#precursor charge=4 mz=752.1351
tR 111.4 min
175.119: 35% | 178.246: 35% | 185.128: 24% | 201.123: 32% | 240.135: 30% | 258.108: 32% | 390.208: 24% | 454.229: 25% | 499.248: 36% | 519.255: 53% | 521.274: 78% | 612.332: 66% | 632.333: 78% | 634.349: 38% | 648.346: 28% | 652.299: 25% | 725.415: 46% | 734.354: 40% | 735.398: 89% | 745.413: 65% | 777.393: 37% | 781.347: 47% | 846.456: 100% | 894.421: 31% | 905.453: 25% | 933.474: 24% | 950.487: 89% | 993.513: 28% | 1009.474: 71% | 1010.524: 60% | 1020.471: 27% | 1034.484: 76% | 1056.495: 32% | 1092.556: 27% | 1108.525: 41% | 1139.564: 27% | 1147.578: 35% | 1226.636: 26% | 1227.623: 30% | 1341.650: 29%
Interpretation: IAEGAGLILGAYYDEKDYLSQTIC(cam)LTK
Conf.: 90%
Close rivals: none
PTMs: carbamidomethylation on C24
Chemical formula: C135H213N31O44S
Bonds covered: 11 of 26
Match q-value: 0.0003
Precursor neutral mass: 3004.511 Da
Residues the ladder does not order: I1-A2, E3-G6, L9-A11, Y12-K16, Y18-L19, S20-Q21, C24-K27
Ions assigned: 185.13 = b2 | 258.11 = internal-AEG | 499.25 = b6 | 521.27 = y4 | 612.33 = b7 | 634.35 = y5 | 725.42 = b8 | 735.40 = y6 | 933.47 = y8-NH3 | 950.49 = y8 | 1020.47 = y16++ | 1226.64 = y10 | 1341.65 = y11
Further peaks fit a co-eluting peptide: QKPWFGIEQEYTLLETNR (3+), giving 175.12 = y1 | 390.21 = y3 | 632.33 = y5 | 745.41 = y6 | 846.46 = y7

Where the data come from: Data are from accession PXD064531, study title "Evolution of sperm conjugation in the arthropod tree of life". Sample details: organism: Cuerna striata; material: spermatostyles (pooled from several males); extract: SDS-PAGE gel slice, in-gel tryptic digest; fraction: gel slice 3. Peptides were generated by digestion with trypsin. MS instrument: Orbitrap Fusion Lumos.